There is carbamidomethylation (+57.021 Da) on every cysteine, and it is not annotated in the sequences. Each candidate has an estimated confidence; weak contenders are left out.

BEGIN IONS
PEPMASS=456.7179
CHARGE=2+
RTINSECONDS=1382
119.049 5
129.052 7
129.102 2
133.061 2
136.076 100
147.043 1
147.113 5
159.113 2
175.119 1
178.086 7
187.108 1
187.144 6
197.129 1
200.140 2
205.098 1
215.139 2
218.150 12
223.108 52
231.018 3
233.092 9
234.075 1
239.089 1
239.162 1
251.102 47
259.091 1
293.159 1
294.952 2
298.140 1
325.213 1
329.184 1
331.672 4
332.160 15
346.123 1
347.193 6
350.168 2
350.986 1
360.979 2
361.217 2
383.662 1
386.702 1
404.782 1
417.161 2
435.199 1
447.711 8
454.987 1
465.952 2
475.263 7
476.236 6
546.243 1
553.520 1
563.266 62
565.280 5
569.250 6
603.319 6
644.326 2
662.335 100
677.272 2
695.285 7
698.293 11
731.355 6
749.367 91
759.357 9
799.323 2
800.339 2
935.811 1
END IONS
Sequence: YSVSEEAK
Conf.: 99%
Chemical formula: C39H61N9O16
Calculated mass: 911.4236 Da
Mass error: -2.6 ppm
Explained intensity: 83%
Bonds covered: 7 of 7
Observed mass: 911.421 Da
Peaks accounted for: {"136.076": "immonium Y", "662.335": "y6", "749.367": "y7", "563.266": "y5", "223.108": "a2", "251.102": "b2", "332.160": "b3-H2O", "218.150": "y2", "233.092": "b2-H2O", "447.711": "precursor-H2O++", "695.285": "b6", "476.236": "y4", "731.355": "y7-H2O", "347.193": "y3", "147.113": "y1", "331.672": "y6++", "677.272": "b6-H2O", "644.326": "y6-H2O", "417.161": "int(SEEA)", "159.113": "int(SV-CO)", "129.102": "y1-H2O", "350.168": "b3", "200.140": "y2-H2O", "546.243": "y5-NH3", "187.108": "int(SV)", "346.123": "int(SEE)", "329.184": "y3-H2O", "259.091": "int(EE)"}

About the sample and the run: In terms of species, the sample is from Homo sapiens. Method used for fragmentation: HCD.